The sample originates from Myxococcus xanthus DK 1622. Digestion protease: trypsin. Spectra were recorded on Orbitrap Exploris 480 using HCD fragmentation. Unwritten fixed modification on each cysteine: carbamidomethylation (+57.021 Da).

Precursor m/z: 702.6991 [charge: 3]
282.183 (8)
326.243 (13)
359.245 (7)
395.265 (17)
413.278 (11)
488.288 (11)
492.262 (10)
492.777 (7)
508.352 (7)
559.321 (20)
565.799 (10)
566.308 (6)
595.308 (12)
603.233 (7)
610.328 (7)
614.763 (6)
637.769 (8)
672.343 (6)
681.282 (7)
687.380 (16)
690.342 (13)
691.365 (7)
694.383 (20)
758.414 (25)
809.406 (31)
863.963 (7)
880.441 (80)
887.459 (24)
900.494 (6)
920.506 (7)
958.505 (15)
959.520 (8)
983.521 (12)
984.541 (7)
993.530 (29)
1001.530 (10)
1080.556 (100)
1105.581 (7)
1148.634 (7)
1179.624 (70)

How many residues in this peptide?
Residue count: 20.

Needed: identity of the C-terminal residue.
Arginine, i.e. R.

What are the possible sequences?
{"APEPPPTPLTFAEAQAELAR": 0.99}

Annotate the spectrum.
m/z 359.245: y3 +LAR
m/z 488.288: y4 +E
m/z 559.321: y5 +A
m/z 687.380: y6 +Q
m/z 758.414: y7 +A
m/z 887.459: y8 +E
m/z 958.505: y9 +A
m/z 1105.581: y10 +F
m/z 690.342: b7
m/z 900.494: b9 +PL
m/z 1001.530: b10 +T
m/z 672.343: b7-H2O
m/z 983.521: b10-H2O
Probably co-isolated: LLVSIADVGEYVK, charge 2, m/z 703.40; its peaks: b3 326.243, b4 413.278, y5 595.308, y6 694.383, y7 809.406, y8 880.441, y9 993.530, y10 1080.556, y11 1179.624